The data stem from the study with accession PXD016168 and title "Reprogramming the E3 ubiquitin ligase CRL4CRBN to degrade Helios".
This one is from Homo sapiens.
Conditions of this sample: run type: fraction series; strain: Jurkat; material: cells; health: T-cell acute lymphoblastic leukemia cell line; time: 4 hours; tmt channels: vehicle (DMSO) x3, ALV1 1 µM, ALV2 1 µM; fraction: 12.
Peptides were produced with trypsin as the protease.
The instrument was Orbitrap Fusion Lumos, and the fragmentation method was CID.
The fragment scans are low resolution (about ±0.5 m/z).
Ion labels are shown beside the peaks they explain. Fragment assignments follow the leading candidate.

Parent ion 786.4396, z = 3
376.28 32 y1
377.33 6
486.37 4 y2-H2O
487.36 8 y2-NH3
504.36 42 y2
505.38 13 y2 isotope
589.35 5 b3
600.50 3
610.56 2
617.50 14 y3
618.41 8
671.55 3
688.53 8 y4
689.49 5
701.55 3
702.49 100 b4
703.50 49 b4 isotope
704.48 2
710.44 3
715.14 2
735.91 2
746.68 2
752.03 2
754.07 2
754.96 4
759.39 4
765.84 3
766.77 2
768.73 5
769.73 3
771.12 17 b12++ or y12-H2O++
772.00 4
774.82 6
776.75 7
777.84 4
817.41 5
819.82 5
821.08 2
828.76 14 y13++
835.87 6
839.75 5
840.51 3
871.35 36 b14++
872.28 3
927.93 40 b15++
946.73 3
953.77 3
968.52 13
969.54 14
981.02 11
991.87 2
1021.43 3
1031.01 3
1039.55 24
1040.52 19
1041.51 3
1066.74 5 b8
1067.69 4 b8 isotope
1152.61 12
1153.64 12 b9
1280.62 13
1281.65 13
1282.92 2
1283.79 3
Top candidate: [+229.1629]-M[+15.9949]LVIPPGLSEEEEALQK[+229.1629] (99%)
Mods: a TMT 6/10/11-plex tag on the N-terminus, oxidation on M1 and a TMT 6/10/11-plex tag on K17
Molecular formula: C99[13C]8H179N21[15N]2O33S
Precursor mass error: +0.2 ppm
Explained intensity: 61%
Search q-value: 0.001
Measured neutral mass: 2356.297 Da